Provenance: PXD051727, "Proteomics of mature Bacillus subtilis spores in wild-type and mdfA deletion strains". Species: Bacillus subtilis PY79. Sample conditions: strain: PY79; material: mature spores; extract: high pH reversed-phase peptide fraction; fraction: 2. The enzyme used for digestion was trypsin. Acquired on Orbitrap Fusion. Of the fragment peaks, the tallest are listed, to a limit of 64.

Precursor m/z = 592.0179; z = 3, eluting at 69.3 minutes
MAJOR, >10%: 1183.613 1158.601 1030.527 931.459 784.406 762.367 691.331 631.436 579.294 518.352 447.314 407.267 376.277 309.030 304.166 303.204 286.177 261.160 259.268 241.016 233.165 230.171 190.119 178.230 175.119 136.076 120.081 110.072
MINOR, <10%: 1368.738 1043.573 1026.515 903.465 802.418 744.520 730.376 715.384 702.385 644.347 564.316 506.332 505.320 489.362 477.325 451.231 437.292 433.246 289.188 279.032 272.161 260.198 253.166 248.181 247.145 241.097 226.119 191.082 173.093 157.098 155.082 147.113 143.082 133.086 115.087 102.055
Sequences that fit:
  [TMT6plex]-VGEEASEVIIAAK[TMT6plex] (prob. 0.99)
Mods: a TMT 6/10/11-plex tag on the N-terminus and a TMT 6/10/11-plex tag on K13 | Calculated monoisotopic mass: 1773.0290 Da | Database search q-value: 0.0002 | Species: Bacillus subtilis
Fragment matches:
imm(E): 102.055
intact tag: 230.171
y1: 376.277
y2: 447.314
y3: 518.352
y4: 631.436
b4: 644.347
b5: 715.384
y5: 744.520
b6-H2O: 784.406
b6: 802.418
a7: 903.465
b7: 931.459
b8: 1030.527